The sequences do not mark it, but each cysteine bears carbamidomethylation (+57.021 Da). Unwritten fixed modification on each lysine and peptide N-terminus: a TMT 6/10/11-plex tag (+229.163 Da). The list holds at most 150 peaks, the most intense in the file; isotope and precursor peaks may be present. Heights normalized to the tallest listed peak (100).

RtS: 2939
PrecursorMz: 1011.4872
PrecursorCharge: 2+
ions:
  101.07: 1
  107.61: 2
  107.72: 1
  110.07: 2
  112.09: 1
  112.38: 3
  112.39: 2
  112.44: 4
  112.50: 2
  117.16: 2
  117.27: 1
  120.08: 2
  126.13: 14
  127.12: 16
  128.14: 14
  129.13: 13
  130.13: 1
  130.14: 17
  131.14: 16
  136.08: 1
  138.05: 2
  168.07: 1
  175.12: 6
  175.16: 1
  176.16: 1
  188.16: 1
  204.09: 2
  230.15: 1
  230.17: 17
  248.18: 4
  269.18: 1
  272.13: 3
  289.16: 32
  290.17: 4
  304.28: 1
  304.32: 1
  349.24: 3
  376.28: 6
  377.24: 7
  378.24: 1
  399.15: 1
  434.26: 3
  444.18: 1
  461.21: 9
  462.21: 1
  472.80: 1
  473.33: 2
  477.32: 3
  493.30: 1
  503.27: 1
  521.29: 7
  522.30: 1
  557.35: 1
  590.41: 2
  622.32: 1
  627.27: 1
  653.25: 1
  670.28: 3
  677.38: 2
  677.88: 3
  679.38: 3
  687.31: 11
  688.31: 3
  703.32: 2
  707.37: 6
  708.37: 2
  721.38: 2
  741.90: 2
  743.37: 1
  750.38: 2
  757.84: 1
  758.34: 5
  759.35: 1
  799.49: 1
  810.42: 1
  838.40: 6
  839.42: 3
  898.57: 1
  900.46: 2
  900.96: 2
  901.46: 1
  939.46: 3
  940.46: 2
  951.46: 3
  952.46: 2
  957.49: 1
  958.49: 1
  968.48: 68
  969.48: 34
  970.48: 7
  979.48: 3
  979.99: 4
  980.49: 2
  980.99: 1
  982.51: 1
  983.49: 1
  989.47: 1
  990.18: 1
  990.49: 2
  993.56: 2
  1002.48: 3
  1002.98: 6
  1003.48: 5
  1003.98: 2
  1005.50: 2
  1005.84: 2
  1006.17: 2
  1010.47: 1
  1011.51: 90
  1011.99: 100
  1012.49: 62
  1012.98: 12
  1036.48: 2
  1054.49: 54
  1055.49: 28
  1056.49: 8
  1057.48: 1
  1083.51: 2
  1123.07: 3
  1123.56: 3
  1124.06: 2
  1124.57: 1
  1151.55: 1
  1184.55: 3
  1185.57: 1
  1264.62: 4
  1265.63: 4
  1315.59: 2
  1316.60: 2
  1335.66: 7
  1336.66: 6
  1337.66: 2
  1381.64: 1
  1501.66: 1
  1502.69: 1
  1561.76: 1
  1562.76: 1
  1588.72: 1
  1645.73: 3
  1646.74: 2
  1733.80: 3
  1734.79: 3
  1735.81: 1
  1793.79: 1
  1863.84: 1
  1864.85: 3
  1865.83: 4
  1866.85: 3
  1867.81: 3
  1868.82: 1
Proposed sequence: FGSWMTDPLAPEGDNR, 0.99
Mods: only the fixed ones
Elemental formula: C86[13C]4H133N22[15N]O28S
Calculated mass: 2020.9516 Da
Bonds covered: 13 of 15
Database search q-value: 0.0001
Taxon: Rattus norvegicus
Order not fixed by the main ion series: P11-E12, G13-D14
Explained peaks:
imm. R-17 112.09
imm. F 120.08
reporter ion 126.13
reporter ion 127.12
reporter ion 128.14
reporter ion 129.13
reporter ion 130.13
reporter ion 130.14
reporter ion 131.14
y1 175.12
whole tag 230.17
y2-17 272.13
y2 289.16
y2 13C 290.17
a1 349.24
b1 377.24
b1 13C 378.24
int(PEGD) 399.15
b2 434.26
y4-17 444.18
y4 461.21
y4 13C 462.21
a3 493.30
b3 521.29
b3 13C 522.30
y6-17 670.28
a4 679.38
y6 687.31
y6 13C 688.31
b4 707.37
b4 13C 708.37
y7 758.34
y7 13C 759.35
b6 939.46
b6 13C 940.46
y9-17 951.46
y9-17 13C 952.46
y9 968.48
y9 13C 969.48
y9 13C2 970.48
precursor-18^2+ 1002.48
precursor-18^2+ 13C 1002.98
precursor-18^2+ 13C2 1003.48
precursor-18^2+ 13C3 1003.98
b7-18 1036.48
b7 1054.49
b7 13C 1055.49
b7 13C2 1056.49
y10 1083.51
b8 1151.55
y11 1184.55
b9 1264.62
b9 13C 1265.63
y12 1315.59
y12 13C 1316.60
b10 1335.66
b10 13C 1336.66
b10 13C2 1337.66
b12 1561.76
b12 13C 1562.76
y14 1588.72
y15 1645.73
y15 13C 1646.74
b14 1733.80
b14 13C 1734.79
b14 13C2 1735.81

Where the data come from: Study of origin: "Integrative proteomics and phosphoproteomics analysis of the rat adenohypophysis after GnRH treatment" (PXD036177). The biological source of the sample is Rattus norvegicus. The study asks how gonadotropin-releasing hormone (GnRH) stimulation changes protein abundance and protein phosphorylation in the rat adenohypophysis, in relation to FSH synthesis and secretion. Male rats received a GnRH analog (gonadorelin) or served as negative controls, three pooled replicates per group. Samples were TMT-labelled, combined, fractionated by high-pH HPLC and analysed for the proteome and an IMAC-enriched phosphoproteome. The peptides result from digestion with trypsin. The instrument in this experiment was Q Exactive HF; ions were fragmented by HCD.